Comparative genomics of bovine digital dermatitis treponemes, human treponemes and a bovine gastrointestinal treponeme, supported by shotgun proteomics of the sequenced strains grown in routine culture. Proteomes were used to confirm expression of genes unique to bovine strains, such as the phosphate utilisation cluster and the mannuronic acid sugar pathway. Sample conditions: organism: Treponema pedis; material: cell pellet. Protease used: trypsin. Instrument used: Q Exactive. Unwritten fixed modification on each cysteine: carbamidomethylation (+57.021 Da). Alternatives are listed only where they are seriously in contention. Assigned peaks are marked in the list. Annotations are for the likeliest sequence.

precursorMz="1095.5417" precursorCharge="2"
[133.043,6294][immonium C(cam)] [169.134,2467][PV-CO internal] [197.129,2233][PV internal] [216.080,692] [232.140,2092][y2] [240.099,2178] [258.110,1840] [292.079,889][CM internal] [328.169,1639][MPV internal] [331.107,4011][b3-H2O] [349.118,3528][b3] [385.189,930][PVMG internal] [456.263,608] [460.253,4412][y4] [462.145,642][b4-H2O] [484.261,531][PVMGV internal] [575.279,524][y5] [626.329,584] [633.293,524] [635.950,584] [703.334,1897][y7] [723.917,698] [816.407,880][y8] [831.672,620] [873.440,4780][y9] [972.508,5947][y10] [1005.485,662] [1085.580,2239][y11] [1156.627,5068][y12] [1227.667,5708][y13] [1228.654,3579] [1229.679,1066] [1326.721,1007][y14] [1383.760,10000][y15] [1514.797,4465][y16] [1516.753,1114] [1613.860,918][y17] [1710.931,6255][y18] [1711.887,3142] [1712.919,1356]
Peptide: STCMPVMGVAAIVGLAGDVEGR (near certain, 99%)
Mods: only the fixed ones; Molecular formula: C91H156N26O30S3; Calculated monoisotopic mass: 2189.0643 Da; Precursor mass error: +2.1 ppm; Backbone bonds with an ion: 16 of 21